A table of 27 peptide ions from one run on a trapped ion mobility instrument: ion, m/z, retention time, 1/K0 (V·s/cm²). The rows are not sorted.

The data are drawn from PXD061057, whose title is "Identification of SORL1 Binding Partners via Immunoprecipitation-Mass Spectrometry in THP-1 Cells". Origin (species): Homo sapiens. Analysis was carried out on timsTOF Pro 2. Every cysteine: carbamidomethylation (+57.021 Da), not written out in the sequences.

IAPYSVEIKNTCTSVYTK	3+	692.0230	20.6	0.864
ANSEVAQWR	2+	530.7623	11.6	0.825
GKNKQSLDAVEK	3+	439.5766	5.9	0.750
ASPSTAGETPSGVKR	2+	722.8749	6.9	0.988
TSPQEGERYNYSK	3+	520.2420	7.0	0.774
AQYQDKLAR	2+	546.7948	7.0	0.904
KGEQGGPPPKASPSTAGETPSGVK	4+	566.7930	8.2	0.871
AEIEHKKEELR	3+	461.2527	5.7	0.765
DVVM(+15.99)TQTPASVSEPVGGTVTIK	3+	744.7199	23.6	0.996
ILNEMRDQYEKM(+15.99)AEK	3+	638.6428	13.5	0.880
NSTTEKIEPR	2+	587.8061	6.6	0.909
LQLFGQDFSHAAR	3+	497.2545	25.3	0.790
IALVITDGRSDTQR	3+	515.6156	17.5	0.780
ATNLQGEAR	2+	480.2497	6.3	0.820
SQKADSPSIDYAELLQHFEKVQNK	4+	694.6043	31.1	0.932
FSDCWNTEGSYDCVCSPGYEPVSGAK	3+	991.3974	25.7	0.986
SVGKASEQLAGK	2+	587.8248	6.7	0.914
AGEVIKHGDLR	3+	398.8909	7.2	0.734
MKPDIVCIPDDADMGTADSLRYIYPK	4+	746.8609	32.2	0.960
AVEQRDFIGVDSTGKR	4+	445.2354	13.1	0.761
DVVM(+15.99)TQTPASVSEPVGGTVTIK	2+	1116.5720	23.6	1.242
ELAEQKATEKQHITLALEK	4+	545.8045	15.8	0.874
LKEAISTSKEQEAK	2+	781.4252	6.5	1.075
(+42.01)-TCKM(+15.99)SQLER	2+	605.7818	7.4	0.909
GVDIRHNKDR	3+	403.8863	2.0	0.714
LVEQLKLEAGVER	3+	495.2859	20.0	0.783
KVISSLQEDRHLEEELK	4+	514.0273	16.7	0.816